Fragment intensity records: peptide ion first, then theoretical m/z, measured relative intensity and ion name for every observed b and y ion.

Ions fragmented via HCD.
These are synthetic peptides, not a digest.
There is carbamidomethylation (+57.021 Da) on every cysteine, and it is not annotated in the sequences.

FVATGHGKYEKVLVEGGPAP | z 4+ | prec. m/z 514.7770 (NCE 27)
mz:116.071 | y:100 | annotation:y1
mz:187.108 | y:4 | annotation:y2
mz:247.144 | y:16 | annotation:b2
mz:284.160 | y:1 | annotation:y3
mz:318.181 | y:2 | annotation:b3
mz:419.229 | y:1 | annotation:b4
mz:572.642 | y:1 | annotation:b16+++
mz:591.649 | y:19 | annotation:b17+++
mz:603.988 | y:1 | annotation:y18+++
mz:613.309 | y:3 | annotation:b6
mz:624.000 | y:8 | annotation:b18+++
mz:647.679 | y:2 | annotation:b19+++
mz:659.351 | y:2 | annotation:b12++
mz:715.893 | y:2 | annotation:b13++
mz:765.427 | y:4 | annotation:b14++
mz:798.426 | y:3 | annotation:b8
mz:829.949 | y:3 | annotation:b15++
mz:886.970 | y:91 | annotation:b17++

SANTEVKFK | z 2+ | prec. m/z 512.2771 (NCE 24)
mz:147.113 | y:19 | annotation:y1
mz:159.076 | y:50 | annotation:b2
mz:273.119 | y:7 | annotation:b3
mz:294.181 | y:16 | annotation:y2
mz:374.167 | y:11 | annotation:b4
mz:422.276 | y:14 | annotation:y3
mz:433.243 | y:100 | annotation:y7++
mz:468.761 | y:20 | annotation:y8++
mz:521.345 | y:23 | annotation:y4
mz:602.278 | y:5 | annotation:b6
mz:650.387 | y:26 | annotation:y5
mz:751.435 | y:42 | annotation:y6
mz:865.478 | y:50 | annotation:y7
mz:877.441 | y:14 | annotation:b8

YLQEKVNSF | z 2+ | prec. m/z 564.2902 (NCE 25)
mz:166.086 | y:16 | annotation:y1
mz:253.118 | y:21 | annotation:y2
mz:277.155 | y:51 | annotation:b2
mz:367.161 | y:3 | annotation:y3
mz:405.213 | y:12 | annotation:b3
mz:426.217 | y:21 | annotation:y7++
mz:438.235 | y:2 | annotation:b7++
mz:466.230 | y:2 | annotation:y4
mz:481.751 | y:7 | annotation:b8++
mz:482.759 | y:14 | annotation:y8++
mz:534.256 | y:5 | annotation:b4
mz:594.325 | y:11 | annotation:y5
mz:662.351 | y:3 | annotation:b5
mz:723.367 | y:37 | annotation:y6
mz:761.419 | y:9 | annotation:b6
mz:851.426 | y:100 | annotation:y7
mz:875.462 | y:15 | annotation:b7
mz:962.494 | y:11 | annotation:b8
mz:964.510 | y:12 | annotation:y8

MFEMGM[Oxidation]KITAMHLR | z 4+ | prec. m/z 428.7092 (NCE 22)
mz:175.119 | y:1 | annotation:y1
mz:213.135 | y:2 | annotation:y3++
mz:278.655 | y:1 | annotation:y4++
mz:279.116 | y:4 | annotation:b2
mz:288.203 | y:3 | annotation:y2
mz:314.173 | y:1 | annotation:y5++
mz:323.860 | y:1 | annotation:y8+++
mz:364.697 | y:1 | annotation:y6++
mz:391.879 | y:1 | annotation:y10+++
mz:408.159 | y:1 | annotation:b3
mz:421.239 | y:1 | annotation:y7++
mz:425.262 | y:5 | annotation:y3
mz:435.559 | y:9 | annotation:y11+++
mz:475.545 | y:1 | annotation:b12+++
mz:478.574 | y:19 | annotation:y12+++
mz:485.287 | y:1 | annotation:y8++
mz:492.721 | y:1 | annotation:b8++
mz:527.596 | y:100 | annotation:y13+++
mz:556.302 | y:2 | annotation:y4
mz:558.804 | y:2 | annotation:y9++
mz:587.315 | y:17 | annotation:y10++
mz:596.221 | y:1 | annotation:b5
mz:627.340 | y:2 | annotation:y5
mz:652.835 | y:38 | annotation:y11++
mz:717.357 | y:9 | annotation:y12++
mz:728.387 | y:2 | annotation:y6
mz:841.471 | y:1 | annotation:y7

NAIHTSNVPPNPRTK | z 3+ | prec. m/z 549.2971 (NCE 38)
mz:147.113 | y:10 | annotation:y1
mz:186.087 | y:7 | annotation:b2
mz:299.171 | y:6 | annotation:b3
mz:356.709 | y:23 | annotation:y6++
mz:405.235 | y:63 | annotation:y7++
mz:419.214 | y:3 | annotation:b8++
mz:436.230 | y:14 | annotation:b4
mz:501.314 | y:24 | annotation:y4
mz:537.278 | y:10 | annotation:b5
mz:615.357 | y:11 | annotation:y5
mz:624.310 | y:8 | annotation:b6
mz:712.410 | y:100 | annotation:y6
mz:738.353 | y:43 | annotation:b7
mz:809.463 | y:62 | annotation:y7
mz:837.421 | y:24 | annotation:b8

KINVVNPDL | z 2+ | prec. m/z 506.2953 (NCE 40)
mz:132.102 | y:52 | annotation:y1
mz:242.186 | y:8 | annotation:b2
mz:247.129 | y:27 | annotation:y2
mz:277.687 | y:4 | annotation:b5++
mz:344.182 | y:94 | annotation:y3
mz:356.229 | y:27 | annotation:b3
mz:455.298 | y:100 | annotation:b4
mz:458.225 | y:5 | annotation:y4
mz:554.366 | y:74 | annotation:b5
mz:668.409 | y:69 | annotation:b6
mz:880.489 | y:9 | annotation:b8

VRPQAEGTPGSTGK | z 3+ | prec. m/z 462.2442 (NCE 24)
mz:147.113 | y:1 | annotation:y1
mz:204.134 | y:1 | annotation:y2
mz:241.148 | y:4 | annotation:b4++
mz:256.177 | y:13 | annotation:b2
mz:273.648 | y:79 | annotation:y6++
mz:276.666 | y:13 | annotation:b5++
mz:305.182 | y:3 | annotation:y3
mz:324.172 | y:4 | annotation:y7++
mz:341.188 | y:16 | annotation:b6++
mz:352.682 | y:1 | annotation:y8++
mz:353.230 | y:1 | annotation:b3
mz:369.698 | y:10 | annotation:b7++
mz:392.214 | y:3 | annotation:y4
mz:417.204 | y:1 | annotation:y9++
mz:420.222 | y:25 | annotation:b8++
mz:449.235 | y:12 | annotation:y5
mz:452.722 | y:1 | annotation:y10++
mz:468.749 | y:1 | annotation:b9++
mz:481.288 | y:16 | annotation:b4
mz:516.751 | y:1 | annotation:y11++
mz:540.775 | y:1 | annotation:b11++
mz:546.288 | y:100 | annotation:y6
mz:552.325 | y:24 | annotation:b5
mz:565.278 | y:4 | annotation:y12++
mz:619.810 | y:1 | annotation:b13++
mz:643.328 | y:1 | annotation:y13++
mz:647.336 | y:4 | annotation:y7
mz:681.368 | y:16 | annotation:b6
mz:704.357 | y:20 | annotation:y8
mz:738.389 | y:20 | annotation:b7
mz:833.400 | y:3 | annotation:y9
mz:839.437 | y:16 | annotation:b8
mz:904.437 | y:1 | annotation:y10

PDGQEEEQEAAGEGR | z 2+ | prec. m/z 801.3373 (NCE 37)
mz:175.119 | y:24 | annotation:y1
mz:213.087 | y:85 | annotation:b2
mz:232.140 | y:85 | annotation:y2
mz:270.108 | y:71 | annotation:b3
mz:361.183 | y:12 | annotation:y3
mz:398.167 | y:50 | annotation:b4
mz:418.204 | y:63 | annotation:y4
mz:489.242 | y:58 | annotation:y5
mz:527.210 | y:28 | annotation:b5
mz:560.279 | y:100 | annotation:y6
mz:656.252 | y:14 | annotation:b6
mz:689.321 | y:63 | annotation:y7
mz:817.380 | y:82 | annotation:y8
mz:946.422 | y:100 | annotation:y9
mz:1075.465 | y:100 | annotation:y10
mz:1204.508 | y:78 | annotation:y11
mz:1332.566 | y:11 | annotation:y12
mz:1389.588 | y:62 | annotation:y13
mz:1504.615 | y:51 | annotation:y14

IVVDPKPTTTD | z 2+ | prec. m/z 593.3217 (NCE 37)
mz:134.045 | y:7 | annotation:y1
mz:213.160 | y:100 | annotation:b2
mz:235.092 | y:19 | annotation:y2
mz:312.228 | y:3 | annotation:b3
mz:336.140 | y:9 | annotation:y3
mz:380.198 | y:7 | annotation:y7++
mz:427.255 | y:3 | annotation:b4
mz:437.188 | y:3 | annotation:y4
mz:534.241 | y:90 | annotation:y5
mz:652.403 | y:1 | annotation:b6
mz:662.336 | y:8 | annotation:y6
mz:759.388 | y:73 | annotation:y7
mz:850.503 | y:1 | annotation:b8
mz:874.415 | y:3 | annotation:y8
mz:951.551 | y:1 | annotation:b9
mz:973.484 | y:4 | annotation:y9
mz:1072.552 | y:1 | annotation:y10

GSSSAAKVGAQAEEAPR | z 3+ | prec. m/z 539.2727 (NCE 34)
mz:136.589 | y:1 | annotation:y2++
mz:145.061 | y:21 | annotation:b2
mz:172.108 | y:1 | annotation:y3++
mz:175.119 | y:12 | annotation:y1
mz:272.172 | y:27 | annotation:y2
mz:301.151 | y:1 | annotation:y5++
mz:343.209 | y:44 | annotation:y3
mz:390.162 | y:2 | annotation:b5
mz:408.714 | y:1 | annotation:b10++
mz:436.217 | y:1 | annotation:y8++
mz:461.199 | y:2 | annotation:b6
mz:472.251 | y:68 | annotation:y4
mz:508.262 | y:2 | annotation:b12++
mz:514.262 | y:2 | annotation:y10++
mz:578.309 | y:35 | annotation:y11++
mz:589.294 | y:2 | annotation:b7
mz:601.294 | y:70 | annotation:y5
mz:613.828 | y:44 | annotation:y12++
mz:637.305 | y:1 | annotation:b14++
mz:649.347 | y:30 | annotation:y13++
mz:672.331 | y:89 | annotation:y6
mz:688.362 | y:4 | annotation:b8
mz:692.863 | y:25 | annotation:y14++
mz:736.379 | y:19 | annotation:y15++
mz:745.384 | y:3 | annotation:b9
mz:800.390 | y:22 | annotation:y7
mz:816.421 | y:6 | annotation:b10
mz:871.427 | y:14 | annotation:y8
mz:928.448 | y:100 | annotation:y9
mz:944.480 | y:3 | annotation:b11
mz:1027.517 | y:58 | annotation:y10
mz:1155.612 | y:4 | annotation:y11

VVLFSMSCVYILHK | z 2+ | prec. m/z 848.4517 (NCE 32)
mz:147.113 | y:9 | annotation:y1
mz:199.144 | y:100 | annotation:b2
mz:284.172 | y:30 | annotation:y2
mz:312.228 | y:41 | annotation:b3
mz:397.256 | y:28 | annotation:y3
mz:459.297 | y:3 | annotation:b4
mz:510.271 | y:2 | annotation:y8++
mz:510.340 | y:13 | annotation:y4
mz:546.329 | y:2 | annotation:b5
mz:575.791 | y:2 | annotation:y9++
mz:619.307 | y:7 | annotation:y10++
mz:673.403 | y:20 | annotation:y5
mz:677.369 | y:2 | annotation:b6
mz:692.841 | y:6 | annotation:y11++
mz:749.383 | y:4 | annotation:y12++
mz:772.472 | y:7 | annotation:y6
mz:924.432 | y:1 | annotation:b8
mz:932.502 | y:14 | annotation:y7
mz:1019.534 | y:33 | annotation:y8
mz:1023.500 | y:2 | annotation:b9
mz:1150.575 | y:19 | annotation:y9
mz:1186.563 | y:1 | annotation:b10
mz:1237.607 | y:49 | annotation:y10
mz:1384.675 | y:30 | annotation:y11
mz:1497.759 | y:15 | annotation:y12

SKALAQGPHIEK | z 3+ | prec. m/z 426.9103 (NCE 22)
mz:147.113 | y:7 | annotation:y1
mz:216.134 | y:30 | annotation:b2
mz:276.155 | y:3 | annotation:y2
mz:287.171 | y:6 | annotation:b3
mz:300.179 | y:2 | annotation:b6++
mz:312.179 | y:3 | annotation:y5++
mz:328.690 | y:1 | annotation:b7++
mz:340.690 | y:4 | annotation:y6++
mz:389.239 | y:2 | annotation:y3
mz:400.255 | y:3 | annotation:b4
mz:404.719 | y:4 | annotation:y7++
mz:440.238 | y:24 | annotation:y8++
mz:445.746 | y:2 | annotation:b9++
mz:471.293 | y:3 | annotation:b5
mz:496.780 | y:25 | annotation:y9++
mz:502.288 | y:3 | annotation:b10++
mz:526.298 | y:1 | annotation:y4
mz:532.298 | y:100 | annotation:y10++
mz:566.809 | y:14 | annotation:b11++
mz:596.346 | y:2 | annotation:y11++
mz:599.351 | y:1 | annotation:b6
mz:623.351 | y:6 | annotation:y5
mz:656.373 | y:1 | annotation:b7
mz:680.373 | y:18 | annotation:y6
mz:808.431 | y:6 | annotation:y7
mz:879.468 | y:14 | annotation:y8

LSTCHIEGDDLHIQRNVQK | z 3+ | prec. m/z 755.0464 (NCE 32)
mz:147.113 | y:49 | annotation:y1
mz:201.123 | y:34 | annotation:b2
mz:511.796 | y:64 | annotation:y8++
mz:568.338 | y:49 | annotation:y9++
mz:599.261 | y:80 | annotation:b5
mz:625.852 | y:31 | annotation:y10++
mz:644.384 | y:21 | annotation:y5
mz:711.876 | y:33 | annotation:y12++
mz:712.345 | y:65 | annotation:b6
mz:746.348 | y:37 | annotation:b13++
mz:772.442 | y:77 | annotation:y6
mz:776.397 | y:71 | annotation:y13++
mz:832.939 | y:89 | annotation:y14++
mz:841.387 | y:19 | annotation:b7
mz:885.526 | y:100 | annotation:y7
mz:901.469 | y:81 | annotation:y15++
mz:945.450 | y:31 | annotation:b16++
mz:981.484 | y:22 | annotation:y16++
mz:1013.436 | y:28 | annotation:b9
mz:1022.585 | y:54 | annotation:y8
mz:1032.008 | y:16 | annotation:y17++
mz:1059.013 | y:21 | annotation:b18++
mz:1128.463 | y:73 | annotation:b10
mz:1135.669 | y:23 | annotation:y9
mz:1241.547 | y:41 | annotation:b11

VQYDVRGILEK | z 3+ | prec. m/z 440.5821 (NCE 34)
mz:147.113 | y:100 | annotation:y1
mz:228.134 | y:31 | annotation:b2
mz:276.155 | y:21 | annotation:y2
mz:389.239 | y:14 | annotation:y3
mz:407.761 | y:81 | annotation:y7++
mz:465.274 | y:13 | annotation:y8++
mz:546.806 | y:57 | annotation:y9++
mz:610.835 | y:15 | annotation:y10++
mz:814.515 | y:7 | annotation:y7
mz:929.541 | y:29 | annotation:y8